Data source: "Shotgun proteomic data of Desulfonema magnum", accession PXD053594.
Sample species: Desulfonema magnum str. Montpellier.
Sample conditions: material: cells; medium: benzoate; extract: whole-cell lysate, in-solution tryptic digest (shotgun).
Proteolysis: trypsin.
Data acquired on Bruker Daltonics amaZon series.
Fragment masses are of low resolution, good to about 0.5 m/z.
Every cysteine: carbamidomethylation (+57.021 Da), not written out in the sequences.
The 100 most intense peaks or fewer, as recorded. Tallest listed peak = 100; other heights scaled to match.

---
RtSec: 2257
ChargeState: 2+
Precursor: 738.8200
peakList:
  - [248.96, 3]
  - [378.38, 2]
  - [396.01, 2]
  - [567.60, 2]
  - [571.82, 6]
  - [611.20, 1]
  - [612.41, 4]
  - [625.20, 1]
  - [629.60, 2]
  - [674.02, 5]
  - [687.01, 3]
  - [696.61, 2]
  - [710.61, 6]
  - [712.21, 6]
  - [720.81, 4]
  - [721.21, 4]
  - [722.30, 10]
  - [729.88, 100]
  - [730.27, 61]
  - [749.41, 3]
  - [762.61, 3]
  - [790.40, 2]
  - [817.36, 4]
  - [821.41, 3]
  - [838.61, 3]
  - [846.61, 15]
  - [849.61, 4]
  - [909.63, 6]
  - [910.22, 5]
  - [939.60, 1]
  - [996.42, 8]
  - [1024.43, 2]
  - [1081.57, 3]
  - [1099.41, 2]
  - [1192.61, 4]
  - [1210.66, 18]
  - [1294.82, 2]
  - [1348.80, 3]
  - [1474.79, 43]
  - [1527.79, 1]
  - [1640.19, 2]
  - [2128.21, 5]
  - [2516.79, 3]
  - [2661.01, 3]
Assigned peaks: b3-18 = 378.38, y6 = 710.61, p-18^2 = 729.88, b7-18 = 749.41, y7-17 = 821.41, y7 = 838.61, b8-17 = 849.61, y8 = 909.63, b9-17 = 996.42, y10 = 1081.57, y11-18 = 1192.61, y11 = 1210.66
Possible peptides:
#1 EHEGDAQVFSETK (0.99)
Mods: none | Chemical formula: C62H93N17O25 | Calculated mass: 1475.6529 Da | Precursor error: -18.5 ppm | Organism: Desulfonema magnum | Measured neutral mass: 1475.625 Da